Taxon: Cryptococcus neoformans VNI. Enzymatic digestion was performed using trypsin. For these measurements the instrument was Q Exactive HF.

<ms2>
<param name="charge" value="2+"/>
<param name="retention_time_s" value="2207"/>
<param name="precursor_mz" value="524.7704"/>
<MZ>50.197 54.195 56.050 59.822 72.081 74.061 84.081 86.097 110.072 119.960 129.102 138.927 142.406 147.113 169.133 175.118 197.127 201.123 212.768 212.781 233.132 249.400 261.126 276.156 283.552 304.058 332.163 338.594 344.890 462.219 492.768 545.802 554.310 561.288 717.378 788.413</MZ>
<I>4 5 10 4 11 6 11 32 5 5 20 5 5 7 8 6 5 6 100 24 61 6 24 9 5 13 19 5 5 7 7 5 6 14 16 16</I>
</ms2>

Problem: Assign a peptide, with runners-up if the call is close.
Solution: {"M[Oxidation]LAGVVGEEK": "99%"}

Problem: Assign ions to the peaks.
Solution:
147.113: y_1
276.156: y_2
462.219: y_4
561.288: y_5
717.378: y_7
788.413: y_8
261.126: b_2
332.163: b_3
129.102: y_1-H2O
197.127: b_2-CH4SO
233.132: a_2
492.768: precursor-CH4SO^2
72.081: imm V
84.081: imm K-NH3
86.097: imm L/I

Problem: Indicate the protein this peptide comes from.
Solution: Aminopeptidase 2 (CNAG_04009, J9VLP9), residues 549 to 558.